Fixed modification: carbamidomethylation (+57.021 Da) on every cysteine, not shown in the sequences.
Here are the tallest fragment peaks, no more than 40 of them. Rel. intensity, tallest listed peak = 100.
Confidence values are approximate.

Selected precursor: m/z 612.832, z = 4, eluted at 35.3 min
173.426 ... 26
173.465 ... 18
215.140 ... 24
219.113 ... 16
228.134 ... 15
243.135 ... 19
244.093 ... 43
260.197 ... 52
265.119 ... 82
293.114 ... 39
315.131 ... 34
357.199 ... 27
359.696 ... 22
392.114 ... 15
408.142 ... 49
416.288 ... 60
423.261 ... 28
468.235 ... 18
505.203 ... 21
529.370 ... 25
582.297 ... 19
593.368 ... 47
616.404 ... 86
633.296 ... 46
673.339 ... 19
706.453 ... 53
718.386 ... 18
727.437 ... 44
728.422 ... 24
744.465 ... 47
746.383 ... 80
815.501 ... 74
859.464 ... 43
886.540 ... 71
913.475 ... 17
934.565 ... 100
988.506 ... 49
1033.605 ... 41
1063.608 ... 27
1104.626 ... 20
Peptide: LKDM(+15.99)ELIELNEAFAAQSLGVIK (very high)
PTMs: oxidation on M4 | Formula: C109H182N26O35S | Bonds covered: 12 of 21 | Source protein: Acetyl-CoA C-acetyltransferase (atoB, D5RE94) | Position in protein: 308-329 | Taxon: Fusobacterium nucleatum | Measured neutral mass: 2447.299 Da | Order not fixed by the main ion series: L1-E5, L9-A12, G19-V20, I21-K22
Peak assignments:
173.426 ... 26 ?
173.465 ... 18 ?
215.140 ... 24 internal EL-CO
219.113 ... 16 internal AF
228.134 ... 15 internal LN
243.135 ... 19 internal EL
244.093 ... 43 internal NE
260.197 ... 52 y2
265.119 ... 82 ?
293.114 ... 39 ?
315.131 ... 34 internal NEA
357.199 ... 27 ?
359.696 ... 22 ?
392.114 ... 15 internal DM(+15.99)E
408.142 ... 49 ?
416.288 ... 60 y4
423.261 ... 28 ?
468.235 ... 18 ?
505.203 ... 21 ?
529.370 ... 25 y5
582.297 ... 19 ?
593.368 ... 47 ?
616.404 ... 86 y6
633.296 ... 46 b5
673.339 ... 19 ?
706.453 ... 53 ?
718.386 ... 18 a6
727.437 ... 44 y7-NH3
728.422 ... 24 ?
744.465 ... 47 y7
746.383 ... 80 b6
815.501 ... 74 y8
859.464 ... 43 b7
886.540 ... 71 y9
913.475 ... 17 ?
934.565 ... 100 ?
988.506 ... 49 b8
1033.605 ... 41 y10
1063.608 ... 27 ?
1104.626 ... 20 ?

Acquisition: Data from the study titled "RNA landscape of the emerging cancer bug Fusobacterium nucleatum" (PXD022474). Sample organism: Fusobacterium nucleatum subsp. nucleatum ATCC 23726. Sample details: strain: ATCC 23726. Protein digestion was performed with trypsin. Measured on Orbitrap Fusion (HCD).